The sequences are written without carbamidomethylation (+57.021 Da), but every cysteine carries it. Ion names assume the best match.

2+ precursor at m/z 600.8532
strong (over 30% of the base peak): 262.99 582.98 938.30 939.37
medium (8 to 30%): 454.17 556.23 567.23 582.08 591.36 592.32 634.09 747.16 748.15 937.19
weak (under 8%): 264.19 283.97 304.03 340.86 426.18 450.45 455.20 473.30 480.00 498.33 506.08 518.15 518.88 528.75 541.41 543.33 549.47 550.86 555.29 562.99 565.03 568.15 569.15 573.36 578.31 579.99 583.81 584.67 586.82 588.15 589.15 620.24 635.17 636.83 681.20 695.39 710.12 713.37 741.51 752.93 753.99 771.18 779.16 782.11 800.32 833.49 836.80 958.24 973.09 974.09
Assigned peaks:
mz,ion
262.99,y2 +PF
506.08,y5 +SGV
634.09,y6 +Q
747.16,y7 +I
283.97,b3 +VIA
454.17,b5 +AV
567.23,b6 +I
695.39,b7 +Q
938.30,b10 +SGV
426.18,a5
455.20,b5+i
568.15,b6+i
635.17,y6+i
748.15,y7+i
939.37,b10+i
Candidate: VIAAVIQSGVPF (98%)
PTMs: none; Explained intensity: 54%; Bonds covered: 5 of 11; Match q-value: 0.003; Source protein: NmrA-like domain-containing protein (KP509_02G102700, A0A8T2V979); Protein positions: 136-147; Taxon: Ceratopteris richardii; Cleavage: one end was not made by the enzyme

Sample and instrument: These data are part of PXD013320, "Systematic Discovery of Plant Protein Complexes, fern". The sample was taken from Ceratopteris richardii. Recorded for this sample: run type: fraction series; material: frond extract; extract: native extract, size exclusion chromatography. Proteolytic enzyme: trypsin. Spectrometer: Orbitrap Fusion. MS2 resolution: low (0.5 m/z tolerance).